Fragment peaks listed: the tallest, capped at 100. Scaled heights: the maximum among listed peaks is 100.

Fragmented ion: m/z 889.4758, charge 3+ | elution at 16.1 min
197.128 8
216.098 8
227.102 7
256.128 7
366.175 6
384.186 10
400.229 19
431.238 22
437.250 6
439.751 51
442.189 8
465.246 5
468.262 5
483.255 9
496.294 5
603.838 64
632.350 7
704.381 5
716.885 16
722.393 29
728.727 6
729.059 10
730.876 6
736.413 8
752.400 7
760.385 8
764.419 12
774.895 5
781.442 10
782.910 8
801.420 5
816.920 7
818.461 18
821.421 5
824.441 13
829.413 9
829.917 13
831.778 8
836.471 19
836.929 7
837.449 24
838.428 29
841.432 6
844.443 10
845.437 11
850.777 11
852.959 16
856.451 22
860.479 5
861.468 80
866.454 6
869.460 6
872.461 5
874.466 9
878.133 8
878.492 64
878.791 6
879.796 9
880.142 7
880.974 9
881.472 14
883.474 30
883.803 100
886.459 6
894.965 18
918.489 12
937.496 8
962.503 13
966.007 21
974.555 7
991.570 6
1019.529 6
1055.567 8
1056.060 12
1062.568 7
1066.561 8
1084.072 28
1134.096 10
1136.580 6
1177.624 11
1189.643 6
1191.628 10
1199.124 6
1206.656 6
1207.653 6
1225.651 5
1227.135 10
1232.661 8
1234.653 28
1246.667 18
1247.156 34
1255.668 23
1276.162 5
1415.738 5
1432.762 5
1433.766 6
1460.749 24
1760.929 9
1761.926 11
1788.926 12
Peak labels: 400.229 y3 +PQR, 781.442 y6 +PQR, 878.492 y7 +P, 439.751 y7++, 991.570 y8 +I, 496.294 y8++, 603.838 y10++ +SQ, 1432.762 y12 +PE, 716.885 y12++, 852.959 y14++ +SK[+57.0215], 966.007 y16++ +PE, 856.451 y22+++, 197.128 b2 +VP, 483.255 b5 +ASQ, 736.413 b7 +PR, 962.503 b9 +PE, 1234.653 b11 +SK[+57.0215], 1460.749 b13 +PE, 730.876 b13++, 838.428 b15++ +SQ, 1788.926 b16 +I, 894.965 b16++, 1134.096 b20++, 764.419 y6-NH3, 861.468 y7-NH3, 431.238 y7-NH3++, 974.555 y8-NH3, 1189.643 y10-NH3, 1415.738 y12-NH3, 844.443 y14-NH3++, 1084.072 y18-NH3++, 1227.135 y21-NH3++, 465.246 b5-H2O, 829.413 b15-H2O++, 829.917 b15-NH3++, 886.459 b16-NH3++, 1206.656 a11, 1760.929 a16, 883.474 prec-H2O+++, 883.803 prec-NH3+++, 216.098 internal SQ, 227.102 internal PE, 256.128 internal PAS, 384.186 internal PASQ, 442.189 internal PESQ, 704.381 internal PPQRPQ, 752.400 internal PRPESK[+57.0215], 1207.653 a11 iso1, 1433.766 y12 iso1, 1761.926 a16 iso1
Proposed sequence: VPASQPRPESK[+57.0215]PESQIPPQRPQR
Certainty: moderate, 70%
Precursor neutral mass: 2665.406 Da

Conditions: The sample was taken from Homo sapiens. The sample: strain: HEK293T; material: cells; treatment: paclitaxel (mitotic arrest); time: mitosis; medium: DMEM with 10% fetal bovine serum; extract: anti-FLAG immunoprecipitation, in-gel digest. The protease here was trypsin. Instrument = Q Exactive HF; fragmentation = HCD.